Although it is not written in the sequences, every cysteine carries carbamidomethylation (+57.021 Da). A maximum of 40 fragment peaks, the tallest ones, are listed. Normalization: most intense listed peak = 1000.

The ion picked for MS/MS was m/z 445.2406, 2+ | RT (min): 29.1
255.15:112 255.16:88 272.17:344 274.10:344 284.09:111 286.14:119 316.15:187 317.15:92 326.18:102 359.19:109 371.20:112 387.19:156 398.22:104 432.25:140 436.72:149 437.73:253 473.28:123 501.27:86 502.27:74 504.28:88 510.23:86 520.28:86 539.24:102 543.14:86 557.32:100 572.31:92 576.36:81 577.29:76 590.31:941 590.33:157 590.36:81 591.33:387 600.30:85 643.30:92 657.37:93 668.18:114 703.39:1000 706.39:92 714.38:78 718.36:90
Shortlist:
1. WLASDLGK (prob. 95%)
Bonds covered: 4 of 7
Source protein: Enoyl-[acyl-carrier-protein] reductase [NADH] (fabI, A0A0H3CEH0)
Taxon: Caulobacter vibrioides
Precursor neutral mass: 888.467 Da
Residues the ladder does not order: D5-K8
Annotation: y4 = 432.25 | y6 = 590.31 | y7 = 703.39 | b3 = 371.20 | y5-H2O = 501.27 | y6-H2O = 572.31 | a2 = 272.17 | internal-ASD = 274.10 | internal-LASD = 387.19

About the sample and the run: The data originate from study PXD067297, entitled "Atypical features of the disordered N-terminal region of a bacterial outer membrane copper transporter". Sample species: Caulobacter vibrioides NA1000. Conditions of this sample: strain: NA1000; medium: PYE. Proteolytic enzyme: trypsin. Data acquired on timsTOF Pro.